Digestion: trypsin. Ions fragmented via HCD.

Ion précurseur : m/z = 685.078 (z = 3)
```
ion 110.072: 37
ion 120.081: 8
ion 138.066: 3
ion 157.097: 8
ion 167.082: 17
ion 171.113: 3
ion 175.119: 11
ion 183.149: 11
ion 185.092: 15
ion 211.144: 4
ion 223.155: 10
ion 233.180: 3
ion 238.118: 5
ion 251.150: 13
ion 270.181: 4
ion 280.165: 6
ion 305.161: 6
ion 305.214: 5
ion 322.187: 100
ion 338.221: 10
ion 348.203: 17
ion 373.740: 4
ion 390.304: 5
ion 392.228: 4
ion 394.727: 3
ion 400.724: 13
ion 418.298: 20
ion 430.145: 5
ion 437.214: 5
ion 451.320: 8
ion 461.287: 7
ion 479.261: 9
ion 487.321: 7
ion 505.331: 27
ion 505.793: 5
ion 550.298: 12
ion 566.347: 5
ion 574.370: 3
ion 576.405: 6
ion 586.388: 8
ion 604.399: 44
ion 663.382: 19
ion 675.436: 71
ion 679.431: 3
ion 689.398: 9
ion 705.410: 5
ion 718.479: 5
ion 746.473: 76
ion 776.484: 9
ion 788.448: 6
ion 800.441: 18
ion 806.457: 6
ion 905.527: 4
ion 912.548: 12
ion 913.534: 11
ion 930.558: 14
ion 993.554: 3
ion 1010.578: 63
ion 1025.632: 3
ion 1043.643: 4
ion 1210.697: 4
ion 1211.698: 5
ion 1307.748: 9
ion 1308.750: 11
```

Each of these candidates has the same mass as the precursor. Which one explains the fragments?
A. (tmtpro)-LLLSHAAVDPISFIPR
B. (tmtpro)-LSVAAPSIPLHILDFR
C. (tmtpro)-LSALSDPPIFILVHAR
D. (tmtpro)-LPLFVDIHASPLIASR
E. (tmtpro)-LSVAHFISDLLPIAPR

B, that is, (tmtpro)-LSVAAPSIPLHILDFR. Ion matches (b and y): 2 for A, 19 for B, 4 for C, 2 for D and 5 for E.

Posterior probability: 99%
Annotation: 110.072 immonium H; 120.081 immonium F; 157.097 internal-PS-CO; 167.082 internal-PS-H2O; 171.113 internal-VA; 175.119 y1; 183.149 internal-IP-CO; 185.092 internal-PS; 211.144 internal-IP; 223.155 internal-LH-CO; 251.150 internal-LH; 305.161 y2-NH3; 305.214 cleaved tag; 322.187 y2; 348.203 internal-PLH; 390.304 a1; 400.724 y6 2+; 418.298 b1; 437.214 y3; 461.287 internal-IPLH; 479.261 internal-HILD; 487.321 b2-H2O; 505.331 b2; 505.793 y8 2+; 550.298 y4; 574.370 internal-PLHIL; 576.405 a3; 586.388 b3-H2O; 604.399 b3; 663.382 y5; 675.436 b4; 689.398 internal-PLHILD; 718.479 a5; 746.473 b5; 800.441 y6; 912.548 b7-H2O; 913.534 y7; 930.558 b7; 993.554 y8-NH3; 1010.578 y8; 1025.632 b8-H2O; 1043.643 b8; 1210.697 y10; 1211.698 y10 isotope; 1307.748 y11; 1308.750 y11 isotope